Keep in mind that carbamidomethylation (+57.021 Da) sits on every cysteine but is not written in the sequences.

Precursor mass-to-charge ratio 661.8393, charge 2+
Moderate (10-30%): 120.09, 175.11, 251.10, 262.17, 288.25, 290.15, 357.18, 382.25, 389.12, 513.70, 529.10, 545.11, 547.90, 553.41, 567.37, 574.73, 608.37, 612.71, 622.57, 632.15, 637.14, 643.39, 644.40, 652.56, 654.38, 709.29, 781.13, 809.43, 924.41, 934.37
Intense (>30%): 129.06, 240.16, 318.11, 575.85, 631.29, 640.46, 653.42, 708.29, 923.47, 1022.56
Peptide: (+43.01)-EKVNTYQEIR
Chance of being right: 50%
Could also be: none found
Interpreted peaks: 175.11 y1, 288.25 y2, 382.25 b3-H2O, 575.85 y9²⁺, 708.29 y5, 709.29 y5 iso1, 809.43 y6, 923.47 y7, 924.41 y7 iso1, 1022.56 y8

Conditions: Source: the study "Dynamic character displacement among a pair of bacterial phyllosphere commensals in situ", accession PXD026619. Species listed for the study: Rhizobium sp. Leaf68 and Sphingomonas sp. Leaf257. Digestion enzyme: trypsin. Spectra from Orbitrap Fusion, fragmentation method HCD. Fragment m/z values are accurate only to about 0.5.